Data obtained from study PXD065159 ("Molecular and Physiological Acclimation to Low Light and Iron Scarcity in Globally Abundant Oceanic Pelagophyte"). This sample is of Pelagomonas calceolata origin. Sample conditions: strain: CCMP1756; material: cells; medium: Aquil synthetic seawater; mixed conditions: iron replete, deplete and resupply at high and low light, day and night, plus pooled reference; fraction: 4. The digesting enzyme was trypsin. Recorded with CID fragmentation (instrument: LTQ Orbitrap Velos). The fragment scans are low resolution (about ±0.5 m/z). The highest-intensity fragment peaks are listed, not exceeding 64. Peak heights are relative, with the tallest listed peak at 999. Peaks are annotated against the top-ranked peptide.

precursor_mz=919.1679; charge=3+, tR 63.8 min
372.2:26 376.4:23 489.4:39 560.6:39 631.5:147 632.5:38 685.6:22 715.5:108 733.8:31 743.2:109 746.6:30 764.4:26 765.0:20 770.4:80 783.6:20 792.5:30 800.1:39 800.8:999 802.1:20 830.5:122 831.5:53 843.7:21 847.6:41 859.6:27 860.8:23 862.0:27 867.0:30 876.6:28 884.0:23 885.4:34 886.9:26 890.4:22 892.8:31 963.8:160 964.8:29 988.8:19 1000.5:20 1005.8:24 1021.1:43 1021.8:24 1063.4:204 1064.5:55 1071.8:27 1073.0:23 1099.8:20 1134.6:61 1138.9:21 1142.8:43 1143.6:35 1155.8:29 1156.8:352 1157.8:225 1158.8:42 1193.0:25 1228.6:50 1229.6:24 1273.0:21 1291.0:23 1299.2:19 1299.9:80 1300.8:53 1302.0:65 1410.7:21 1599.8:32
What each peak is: 372.2 is b2; 376.4 is y1; 489.4 is y2; 560.6 is y3; 631.5 is y4; 632.5 is y4 iso1; 715.5 is b5; 743.2 is b12^2; 746.6 is y5; 800.8 is b13^2; 830.5 is b6; 831.5 is b6 iso1; 859.6 is y6; 963.8 is y16^2; 1021.1 is y17^2; 1063.4 is b18^2; 1156.8 is y9; 1157.8 is y9 iso1; 1599.8 is b13
Ranking: {"[+229.1629]-AAVEDDLQAARDDPSLLDAALK[+229.1629]": 0.99}
Calculated mass: 2754.4805 Da; Mass error: +0.5 ppm; Explained intensity: 66%; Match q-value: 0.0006; Source protein: Spondin domain-containing protein (PECAL_3P27620, A0A8J2SRF1); Taxon: Pelagomonas calceolata; Neutral mass: 2754.482 Da